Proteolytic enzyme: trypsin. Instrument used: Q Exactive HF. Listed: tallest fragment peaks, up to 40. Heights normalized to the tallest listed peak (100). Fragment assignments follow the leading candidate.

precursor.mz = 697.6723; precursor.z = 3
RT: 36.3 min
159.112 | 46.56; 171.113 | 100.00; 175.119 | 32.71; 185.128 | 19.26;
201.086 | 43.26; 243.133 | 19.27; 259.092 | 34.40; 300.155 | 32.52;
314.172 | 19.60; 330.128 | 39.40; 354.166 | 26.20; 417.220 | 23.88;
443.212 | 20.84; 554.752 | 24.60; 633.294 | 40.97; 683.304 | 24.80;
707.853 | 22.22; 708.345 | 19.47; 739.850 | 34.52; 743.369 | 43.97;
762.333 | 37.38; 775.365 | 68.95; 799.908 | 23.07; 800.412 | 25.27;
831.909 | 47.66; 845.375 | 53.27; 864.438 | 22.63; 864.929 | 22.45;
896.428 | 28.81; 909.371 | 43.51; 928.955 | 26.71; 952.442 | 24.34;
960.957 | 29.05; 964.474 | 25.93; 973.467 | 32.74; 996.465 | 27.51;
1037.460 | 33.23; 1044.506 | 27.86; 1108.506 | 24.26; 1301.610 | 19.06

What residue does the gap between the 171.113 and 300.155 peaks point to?
Measured gap 129.042 versus residue mass 129.043: a match to glutamate (E).

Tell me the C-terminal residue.
Arginine, R.

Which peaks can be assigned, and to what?
y1 = 175.119, y3 = 417.220, y5 = 633.294, y6 = 762.333, y7 = 909.371, y8 = 1037.460, y9 = 1108.506, y9²⁺ = 554.752, y11²⁺ = 683.304, y12²⁺ = 739.850, y13²⁺ = 775.365, y14²⁺ = 831.909, y15²⁺ = 896.428, y16²⁺ = 960.957, y17²⁺ = 996.465, b2 = 171.113, b3 = 300.155, y7-CH4SO = 845.375, y8-CH4SO = 973.467, y9-CH4SO = 1044.506, y11-CH4SO = 1301.610, y12-CH4SO²⁺ = 707.853, y13-CH4SO²⁺ = 743.369, y14-CH4SO²⁺ = 799.908, y16-CH4SO²⁺ = 928.955, y16-NH3²⁺ = 952.442, y17-CH4SO²⁺ = 964.474, int(LA) = 185.128, int(AE) = 201.086, int(EL) = 243.133, int(EE) = 259.092, int(ELA) = 314.172, int(AEE) = 330.128, int(AEEL) = 443.212, y14-CH4SO²⁺ 13C = 800.412

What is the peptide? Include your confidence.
{"VAEELALEQAKM(+15.99)ESENQR": "confident"}